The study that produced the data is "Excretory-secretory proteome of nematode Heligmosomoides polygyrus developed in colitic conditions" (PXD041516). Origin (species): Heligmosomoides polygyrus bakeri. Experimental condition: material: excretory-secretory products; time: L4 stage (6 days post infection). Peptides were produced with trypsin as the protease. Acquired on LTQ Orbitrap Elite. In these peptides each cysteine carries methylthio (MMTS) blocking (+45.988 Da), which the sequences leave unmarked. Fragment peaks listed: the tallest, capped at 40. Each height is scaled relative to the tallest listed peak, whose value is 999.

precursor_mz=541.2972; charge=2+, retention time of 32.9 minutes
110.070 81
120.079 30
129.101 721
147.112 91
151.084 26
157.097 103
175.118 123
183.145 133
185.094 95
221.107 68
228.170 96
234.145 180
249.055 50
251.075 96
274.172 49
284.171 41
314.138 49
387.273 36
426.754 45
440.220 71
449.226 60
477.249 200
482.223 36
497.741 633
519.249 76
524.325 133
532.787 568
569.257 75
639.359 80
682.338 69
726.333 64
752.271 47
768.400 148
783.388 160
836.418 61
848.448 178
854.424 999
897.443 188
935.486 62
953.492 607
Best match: KVATLSPESK with a sodium ion in place of a proton (+21.982 Da) (unlocalised) [90%]
From protein: Fatty-acid and retinol-binding protein 1 (Q962H2)
Ions assigned: {"854.424": "y8", "129.101": "y1-H2O", "953.492": "y9", "532.787": "precursor-NH3++", "477.249": "y9++", "234.145": "y2", "848.448": "b8", "783.388": "y7", "228.170": "b2", "147.112": "y1", "569.257": "y5", "682.338": "y6", "935.486": "b9", "836.418": "y8-H2O", "482.223": "y4"}